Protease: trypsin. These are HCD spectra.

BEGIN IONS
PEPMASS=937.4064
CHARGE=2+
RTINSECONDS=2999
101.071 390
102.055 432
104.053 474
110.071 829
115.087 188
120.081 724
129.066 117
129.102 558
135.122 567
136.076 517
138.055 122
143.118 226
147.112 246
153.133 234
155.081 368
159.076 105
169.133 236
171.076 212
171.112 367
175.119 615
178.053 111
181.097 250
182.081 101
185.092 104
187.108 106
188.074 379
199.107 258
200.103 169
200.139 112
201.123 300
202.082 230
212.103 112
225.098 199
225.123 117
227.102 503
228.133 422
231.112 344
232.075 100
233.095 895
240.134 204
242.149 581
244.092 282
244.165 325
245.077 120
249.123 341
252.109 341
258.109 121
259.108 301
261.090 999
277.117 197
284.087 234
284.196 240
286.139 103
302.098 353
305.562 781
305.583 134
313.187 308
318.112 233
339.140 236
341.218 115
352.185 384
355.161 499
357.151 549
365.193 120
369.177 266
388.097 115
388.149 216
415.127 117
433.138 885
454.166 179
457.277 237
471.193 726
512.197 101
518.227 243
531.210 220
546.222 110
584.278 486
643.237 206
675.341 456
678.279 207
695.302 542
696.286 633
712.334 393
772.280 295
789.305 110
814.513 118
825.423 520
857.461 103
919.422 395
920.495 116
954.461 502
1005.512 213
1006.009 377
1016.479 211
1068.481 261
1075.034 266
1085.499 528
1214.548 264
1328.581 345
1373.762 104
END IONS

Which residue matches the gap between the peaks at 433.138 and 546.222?
The gap comes to 113.084. The residue that fits is leucine or isoleucine (L/I), residue mass 113.084.

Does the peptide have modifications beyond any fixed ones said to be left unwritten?
No, nothing to report.

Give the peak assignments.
{"y3 +HSN": 357.151, "y4 +N": 471.193, "y5 +L": 584.278, "y6 +Q": 712.334, "y7 +I": 825.423, "y8 +E": 954.461, "y9 +M": 1085.499, "y10 +E": 1214.548, "y11 +N": 1328.581, "b2 +ME": 261.090, "b3 +G": 318.112, "b4 +D": 433.138, "b5 +L": 546.222, "b7 +NE": 789.305, "y2-18": 202.082, "y3-18": 339.140, "y4-17": 454.166, "y6-17": 695.302, "y9-17": 1068.481, "b4-18": 415.127, "b6-17": 643.237, "b7-17": 772.280, "a2": 233.095, "a5": 518.227, "EGD-18 internal": 284.087, "GDL internal": 286.139, "EGD internal": 302.098, "LNH internal": 365.193, "Imm-Q": 101.071, "Imm-E": 102.055, "Imm-M": 104.053, "Imm-H": 110.071}

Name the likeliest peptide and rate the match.
MEGDLNEMEIQLNHSN 0.99

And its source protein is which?
Myosin-2 (Myh2, G3UW82), residues 1625 to 1640 (shared; other genes: 1).

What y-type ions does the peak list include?
y3, y4, y5, y6, y7, y8, y9, y10 and y11.

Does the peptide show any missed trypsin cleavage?
The peptide contains none.